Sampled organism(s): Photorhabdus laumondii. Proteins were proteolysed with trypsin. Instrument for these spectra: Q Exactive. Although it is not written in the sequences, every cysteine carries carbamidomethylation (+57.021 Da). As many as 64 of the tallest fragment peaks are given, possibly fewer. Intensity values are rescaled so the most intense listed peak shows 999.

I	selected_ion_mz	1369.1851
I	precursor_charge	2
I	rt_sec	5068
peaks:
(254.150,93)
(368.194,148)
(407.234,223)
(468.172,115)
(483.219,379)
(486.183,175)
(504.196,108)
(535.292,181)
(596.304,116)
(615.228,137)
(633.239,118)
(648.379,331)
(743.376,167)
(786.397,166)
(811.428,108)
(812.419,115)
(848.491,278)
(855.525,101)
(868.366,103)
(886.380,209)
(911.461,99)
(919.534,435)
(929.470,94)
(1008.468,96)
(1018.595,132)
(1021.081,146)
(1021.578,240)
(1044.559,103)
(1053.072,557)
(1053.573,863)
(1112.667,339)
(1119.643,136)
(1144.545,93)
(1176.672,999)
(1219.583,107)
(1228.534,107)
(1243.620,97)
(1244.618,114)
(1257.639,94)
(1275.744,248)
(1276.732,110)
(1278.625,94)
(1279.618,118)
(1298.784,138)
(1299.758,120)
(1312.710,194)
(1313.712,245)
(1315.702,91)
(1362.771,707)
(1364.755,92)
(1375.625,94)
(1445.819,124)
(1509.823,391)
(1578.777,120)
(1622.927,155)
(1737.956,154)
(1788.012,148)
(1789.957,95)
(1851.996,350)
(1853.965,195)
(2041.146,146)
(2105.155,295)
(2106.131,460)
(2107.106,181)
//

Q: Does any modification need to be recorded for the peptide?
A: Affirmative: oxidation on M24.

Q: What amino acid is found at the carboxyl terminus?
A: Lysine, i.e. K.

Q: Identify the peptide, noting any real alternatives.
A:
1. EASTDEPGVNDLFSVGTVASILQM(ox)LK (high)

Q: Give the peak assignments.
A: 1176.672 y11, 1053.573 y20(2+) isotope, 1362.771 y13, 1053.072 y20(2+), 2106.131 y20 isotope, 919.534 y8, 1509.823 y14, 483.219 int(PGVND), 1851.996 y17, 1112.667 y11-CH4SO, 648.379 y5, 2105.155 y20, 848.491 y7, 1275.744 y12, 1021.578 y20-CH4SO(2+) isotope, 407.234 y3, 886.380 b9, 535.292 y4, 2107.106 y20 2nd isotope, 486.183 b5-H2O, 1622.927 y15, 1737.956 y16, 368.194 int(PGVN), 1788.012 y17-CH4SO, 2041.146 y20-CH4SO, 1021.081 y20-CH4SO(2+), 1298.784 y13-CH4SO, 615.228 b6-H2O, 1119.643 y10, 1018.595 y9, 633.239 b6, 596.304 int(PGVNDL), 1276.732 y12 isotope, 504.196 b5, 1228.534 b12, 868.366 b9-H2O, 1044.559 y20-NH3(2+), 855.525 y8-CH4SO, 1375.625 b13, 254.150 int(PGV)

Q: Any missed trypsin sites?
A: No.

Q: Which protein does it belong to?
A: Lon protease (lon, A0A6L9JIZ3), residues 57 to 82.

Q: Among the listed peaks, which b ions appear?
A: b5, b6, b9, b12 and b13.